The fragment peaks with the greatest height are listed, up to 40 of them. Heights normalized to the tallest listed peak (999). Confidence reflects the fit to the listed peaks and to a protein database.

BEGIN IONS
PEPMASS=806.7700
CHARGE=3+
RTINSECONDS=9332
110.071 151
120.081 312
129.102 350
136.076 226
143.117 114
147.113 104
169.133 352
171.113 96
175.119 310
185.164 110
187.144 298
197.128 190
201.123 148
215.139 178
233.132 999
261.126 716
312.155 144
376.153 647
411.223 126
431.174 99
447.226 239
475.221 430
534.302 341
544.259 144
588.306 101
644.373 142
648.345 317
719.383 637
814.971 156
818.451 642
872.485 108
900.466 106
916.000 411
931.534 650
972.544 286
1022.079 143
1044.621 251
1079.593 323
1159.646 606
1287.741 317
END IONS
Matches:
1. M(+15.99)LDVISN(+0.98)DLLKDILVANPYVR [secure, 98%]
PTMs: oxidation on M1 and deamidation on N7; Error: +0.2 ppm; Intensity explained: 82%; Bonds covered: 15 of 20; Precursor neutral mass: 2417.288 Da; Order not fixed by the main ion series: M1-L2, D8-L10, P18-V20
Matched peaks:
y1 175.119
y4 534.302
y5 648.345
y6 719.383
y7 818.451
y8 931.534
y9 1044.621
y10 1159.646
y11 1287.741
y11(2+) 644.373
y14(2+) 814.971
y15(2+) 872.485
y16(2+) 916.000
y17(2+) 972.544
y18(2+) 1022.079
y19(2+) 1079.593
b2 261.126
b3 376.153
b4 475.221
b5 588.306
b2-CH4SO 197.128
b3-CH4SO 312.155
b4-CH4SO 411.223
a2 233.132
a4 447.226
int VA-CO 143.117
int VA 171.113
int IS 201.123
int ISN(+0.98)D 431.174
Y immonium 136.076

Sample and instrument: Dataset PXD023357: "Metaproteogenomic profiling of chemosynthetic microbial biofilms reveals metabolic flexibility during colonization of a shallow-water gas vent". Experimental condition: organism: microbial mat metagenome (Epsilon- and Gammaproteobacteria); material: filamentous microbial biofilm; setting: shallow-water marine gas vent, about 3 m depth; extract: total protein, Laemmli buffer and urea, in-gel trypsin digest; method: label-free nanoLC-MS/MS, C18, Q Exactive HF, data-dependent acquisition. The proteins had been digested by trypsin.